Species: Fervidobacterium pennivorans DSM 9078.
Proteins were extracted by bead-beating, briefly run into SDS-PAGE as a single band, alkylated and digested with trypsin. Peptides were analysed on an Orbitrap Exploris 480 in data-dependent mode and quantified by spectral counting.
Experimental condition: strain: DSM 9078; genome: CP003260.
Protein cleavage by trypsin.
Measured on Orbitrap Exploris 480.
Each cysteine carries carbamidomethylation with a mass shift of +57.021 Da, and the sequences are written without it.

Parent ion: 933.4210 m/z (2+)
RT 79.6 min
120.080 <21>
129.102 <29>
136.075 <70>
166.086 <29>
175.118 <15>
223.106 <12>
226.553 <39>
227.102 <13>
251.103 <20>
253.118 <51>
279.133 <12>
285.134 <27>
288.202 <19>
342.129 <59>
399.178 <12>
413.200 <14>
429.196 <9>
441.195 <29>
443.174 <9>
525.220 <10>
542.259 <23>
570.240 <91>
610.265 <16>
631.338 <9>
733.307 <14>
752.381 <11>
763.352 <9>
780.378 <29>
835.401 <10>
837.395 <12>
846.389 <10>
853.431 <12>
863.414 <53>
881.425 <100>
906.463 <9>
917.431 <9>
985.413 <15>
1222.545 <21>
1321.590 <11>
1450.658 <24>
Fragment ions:
  120.080 imm(F)
  136.075 imm(Y)
  166.086 y1
  223.106 int. YS-CO
  227.102 int. PE
  251.103 int. YS
  253.118 y2
  285.134 b2
  342.129 int. PED
  399.178 b3
  441.195 int. PEDV
  443.174 int. TPED
  570.240 b5
  733.307 int. PEDVEY
  752.381 a7
  763.352 b7-NH3
  780.378 b7
  853.431 a8
  863.414 b8-H2O
  881.425 b8
  985.413 y8
  1222.545 b11
  1450.658 b13
Putative peptide: FHNGNPLTPEDVEYSF - secure, 99%
Chemical formula: C85H116N20O28
Calculated mass: 1864.8268 Da
Precursor mass error: +0.4 ppm
Matched intensity: 74%
Bond coverage: 9 of 15
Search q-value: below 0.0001
Source protein: ABC-type dipeptide transport system, periplasmic component (Ferpe_0761, H9UBI5)
Species: Fervidobacterium pennivorans
Neutral mass: 1864.827 Da
Residues whose order the peaks leave open: F1-H2, G4-N5, P6-L7, P9-D11, V12-E13